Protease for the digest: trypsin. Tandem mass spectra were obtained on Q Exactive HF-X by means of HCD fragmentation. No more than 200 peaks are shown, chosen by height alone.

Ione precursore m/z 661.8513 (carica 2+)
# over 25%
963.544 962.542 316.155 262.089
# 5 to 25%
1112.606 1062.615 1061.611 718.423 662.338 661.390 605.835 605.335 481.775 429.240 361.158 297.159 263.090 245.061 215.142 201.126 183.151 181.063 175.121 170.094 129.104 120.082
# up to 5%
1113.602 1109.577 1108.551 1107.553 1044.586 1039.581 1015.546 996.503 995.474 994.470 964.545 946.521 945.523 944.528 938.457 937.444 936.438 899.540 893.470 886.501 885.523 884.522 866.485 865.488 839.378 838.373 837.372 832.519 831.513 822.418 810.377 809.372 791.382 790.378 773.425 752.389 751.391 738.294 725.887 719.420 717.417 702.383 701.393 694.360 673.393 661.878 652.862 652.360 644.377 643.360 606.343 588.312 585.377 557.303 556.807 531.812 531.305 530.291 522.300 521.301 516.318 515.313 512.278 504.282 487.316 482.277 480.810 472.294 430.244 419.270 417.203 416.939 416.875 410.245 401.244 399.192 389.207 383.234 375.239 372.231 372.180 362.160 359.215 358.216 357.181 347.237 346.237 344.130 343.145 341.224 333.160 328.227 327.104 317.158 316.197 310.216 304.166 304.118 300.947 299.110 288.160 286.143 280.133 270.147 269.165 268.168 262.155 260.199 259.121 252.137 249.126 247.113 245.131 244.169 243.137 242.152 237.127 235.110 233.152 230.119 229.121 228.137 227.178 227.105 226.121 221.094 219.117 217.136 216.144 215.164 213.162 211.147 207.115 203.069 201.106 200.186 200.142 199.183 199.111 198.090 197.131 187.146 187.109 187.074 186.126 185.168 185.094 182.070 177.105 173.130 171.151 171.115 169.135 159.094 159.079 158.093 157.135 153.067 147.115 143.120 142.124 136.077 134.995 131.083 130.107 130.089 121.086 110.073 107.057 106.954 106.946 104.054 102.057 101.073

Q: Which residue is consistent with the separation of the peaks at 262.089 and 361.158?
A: Observed difference: 99.069. Matching residue: valine (V). Residue mass: 99.068.

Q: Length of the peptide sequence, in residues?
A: It has 11 residues.

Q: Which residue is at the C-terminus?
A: Arginine (R)

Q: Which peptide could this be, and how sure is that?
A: NM[Oxidation]VPFLTELSR, confident, 99%

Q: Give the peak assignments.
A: 962.542 y8 | 262.089 b2 | 963.544 y8 13C | 361.158 b3 | 605.335 y5 | 1061.611 y9 | 297.159 b3-CH4SO | 215.142 int. LT | 481.775 y8^2 | 120.082 immonium F | 245.061 b2-NH3 | 1062.615 y9 13C | 718.423 y6 | 201.126 int. LS | 175.121 y1 | 263.090 b2 13C | 187.146 int. LT-CO | 865.488 y7 | 198.090 b2-CH4SO | 964.545 y8 13C2 | 482.277 y8^2 13C | 333.160 a3 | 219.117 int. M[Oxidation]V-CO | 197.131 int. VP | 531.305 y9^2 | 245.131 y2-NH3 | 945.523 y8-NH3 | 343.145 b3-H2O | 344.130 b3-NH3 | 606.343 y5 13C | 504.282 y4 | 362.160 b3 13C | 262.155 y2 | 375.239 y3 | 866.485 y7 13C | 719.420 y6 13C | 944.528 y8-H2O | 173.130 int. LS-CO | 358.216 y3-NH3 | 169.135 int. VP-CO | 946.521 y8-NH3 13C | 104.054 immonium M | 247.113 int. M[Oxidation]V | 216.144 int. LT 13C | 701.393 y6-NH3 | 121.086 immonium F 13C | 588.312 int. PFLTE | 102.057 immonium E | 1044.586 y9-NH3 | 158.093 y1-NH3 | 243.137 int. EL
Probably mixed in: LPPELAADIIDR/2 at m/z 661.88, with 211.147 b2 | 516.318 y4 | 702.383 y6 | 773.425 y7 | 1112.606 y10